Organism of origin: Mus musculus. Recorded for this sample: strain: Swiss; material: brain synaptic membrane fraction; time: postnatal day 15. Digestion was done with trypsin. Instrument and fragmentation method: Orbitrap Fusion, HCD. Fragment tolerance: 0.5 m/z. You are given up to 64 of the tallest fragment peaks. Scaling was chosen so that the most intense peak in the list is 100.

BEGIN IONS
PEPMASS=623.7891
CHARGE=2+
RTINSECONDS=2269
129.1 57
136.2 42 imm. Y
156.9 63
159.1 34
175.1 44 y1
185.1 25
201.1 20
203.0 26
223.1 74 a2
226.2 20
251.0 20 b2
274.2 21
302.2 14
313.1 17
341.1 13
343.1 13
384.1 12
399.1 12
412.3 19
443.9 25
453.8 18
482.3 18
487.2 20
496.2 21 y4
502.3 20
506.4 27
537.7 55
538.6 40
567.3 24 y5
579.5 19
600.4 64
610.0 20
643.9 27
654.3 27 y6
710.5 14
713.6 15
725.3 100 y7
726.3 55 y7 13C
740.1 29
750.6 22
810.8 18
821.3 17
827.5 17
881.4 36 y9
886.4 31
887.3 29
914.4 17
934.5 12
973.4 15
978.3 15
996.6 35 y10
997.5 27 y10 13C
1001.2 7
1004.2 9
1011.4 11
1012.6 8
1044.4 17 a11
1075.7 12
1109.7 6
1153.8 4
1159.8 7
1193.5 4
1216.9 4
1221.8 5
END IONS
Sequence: SYDGVASASFSR - 0.99
Modified residues: none
Elemental formula: C53H79N15O20
Bonds covered: 7 of 11
From protein: Thyrotropin-releasing hormone-degrading ectoenzyme (Trhde, Q8K093)
Taxon: Mus musculus